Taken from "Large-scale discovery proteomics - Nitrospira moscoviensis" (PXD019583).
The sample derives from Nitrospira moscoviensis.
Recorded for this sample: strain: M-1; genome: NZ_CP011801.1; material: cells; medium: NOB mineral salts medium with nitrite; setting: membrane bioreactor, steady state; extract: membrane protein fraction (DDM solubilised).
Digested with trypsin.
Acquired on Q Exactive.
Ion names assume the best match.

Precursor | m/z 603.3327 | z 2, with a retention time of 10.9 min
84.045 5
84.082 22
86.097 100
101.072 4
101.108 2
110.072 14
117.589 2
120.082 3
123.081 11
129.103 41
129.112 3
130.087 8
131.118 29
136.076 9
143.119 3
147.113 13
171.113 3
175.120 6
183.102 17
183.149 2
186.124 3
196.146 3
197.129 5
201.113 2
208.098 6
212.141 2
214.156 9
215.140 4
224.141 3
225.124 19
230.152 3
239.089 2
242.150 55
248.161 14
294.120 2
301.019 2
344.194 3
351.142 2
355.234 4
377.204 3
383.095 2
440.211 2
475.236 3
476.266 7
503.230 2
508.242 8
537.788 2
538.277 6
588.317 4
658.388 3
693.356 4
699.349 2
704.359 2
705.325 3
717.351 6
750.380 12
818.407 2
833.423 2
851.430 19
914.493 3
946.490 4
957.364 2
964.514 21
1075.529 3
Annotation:
| m/z | ion |
|---|---|
| 84.05 | E-H2O immonium |
| 84.08 | K-NH3 immonium |
| 86.10 | L/I immonium |
| 101.07 | Q immonium |
| 101.11 | K immonium |
| 129.10 | y1-H2O |
| 130.09 | y1-NH3 |
| 147.11 | y1 |
| 186.12 | int. GK |
| 197.13 | int. LT-H2O |
| 214.16 | a2 |
| 215.14 | int. LT |
| 224.14 | b2-H2O |
| 225.12 | b2-NH3 |
| 230.15 | y2-H2O |
| 242.15 | b2 |
| 248.16 | y2 |
| 344.19 | int. TGGK |
| 355.23 | b3 |
| 377.20 | y3 |
| 508.24 | y4 |
| 537.79 | y10-H2O++ |
| 538.28 | y10-NH3++ |
| 693.36 | y6 |
| 750.38 | y7 |
| 833.42 | y8-H2O |
| 851.43 | y8 |
| 964.51 | y9 |
Assignment: IQLTGGKMETK (very high, 99%)
Explained intensity: 70%; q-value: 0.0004; Protein's organism: Nitrospira moscoviensis; Measured neutral mass: 1204.651 Da; Stretches of unproven order: I1-Q2, G6-K7